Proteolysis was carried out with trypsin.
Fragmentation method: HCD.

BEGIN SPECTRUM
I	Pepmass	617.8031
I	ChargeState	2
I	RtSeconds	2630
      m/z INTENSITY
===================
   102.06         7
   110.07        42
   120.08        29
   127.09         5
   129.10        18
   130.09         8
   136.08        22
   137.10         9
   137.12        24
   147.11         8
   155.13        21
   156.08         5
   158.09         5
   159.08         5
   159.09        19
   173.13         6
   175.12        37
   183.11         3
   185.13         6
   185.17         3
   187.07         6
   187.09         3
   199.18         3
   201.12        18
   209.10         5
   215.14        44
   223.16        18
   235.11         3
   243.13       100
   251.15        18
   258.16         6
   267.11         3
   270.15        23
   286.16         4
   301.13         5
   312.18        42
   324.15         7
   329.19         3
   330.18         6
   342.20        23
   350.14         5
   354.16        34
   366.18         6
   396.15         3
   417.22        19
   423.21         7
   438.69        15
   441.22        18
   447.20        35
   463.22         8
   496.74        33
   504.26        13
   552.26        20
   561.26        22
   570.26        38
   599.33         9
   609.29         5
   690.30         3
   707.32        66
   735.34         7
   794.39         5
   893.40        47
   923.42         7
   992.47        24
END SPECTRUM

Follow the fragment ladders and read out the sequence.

With m/z 617.8031 and charge 2+, the precursor has a neutral mass of 1233.592 Da.

y series | from C-terminus | start H2O + H+ (19.018):
y1 175.12: +156.10 = R
y2 312.18: +137.06 = H
y3 441.22: +129.04 = E
y4 570.26: +129.04 = E
y5 707.32: +137.06 = H
y6 893.40: +186.08 = W
y7 992.47: +99.07 = V
Going from the last y ion to the whole peptide (MH+): 242.13 = a gap consistent with E + L/I, or K + N

The b series is read from the N-terminus and starts from a proton (1.007):
b2 243.13: +242.12 = a gap consistent with E + L/I, or K + N
b3 342.20: +99.07 = V
b ion 794.39: +452.19 = an open gap
b ion 923.42: +129.03 = E
Step from the final b ion to the whole peptide (MH+ - H2O): 293.17 = a gap consistent with H + R

These singly charged ions give only part of the sequence: <gap 242.12>VWHEEHR.

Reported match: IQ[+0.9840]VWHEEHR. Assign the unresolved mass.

242.12: IQ[+0.9840], 242.127 by calculation
Calculated mass 1233.589 Da; observed 1233.592 Da.

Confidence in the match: high
Identified fragments: 175.12 = y1; 312.18 = y2; 441.22 = y3; 570.26 = y4; 707.32 = y5; 354.16 = y5(2+); 893.40 = y6; 447.20 = y6(2+); 992.47 = y7; 496.74 = y7(2+); 561.26 = y8(2+); 243.13 = b2; 342.20 = b3; 794.39 = b6; 923.42 = b7; 158.09 = y1-NH3; 423.21 = y3-H2O; 552.26 = y4-H2O; 690.30 = y5-NH3; 438.69 = y6-NH3(2+); 215.14 = a2; 609.29 = precursor-NH3(2+); 267.11 = int HE; 324.15 = int WH; 396.15 = int HEE; 102.06 = E immonium; 110.07 = H immonium; 159.09 = W immonium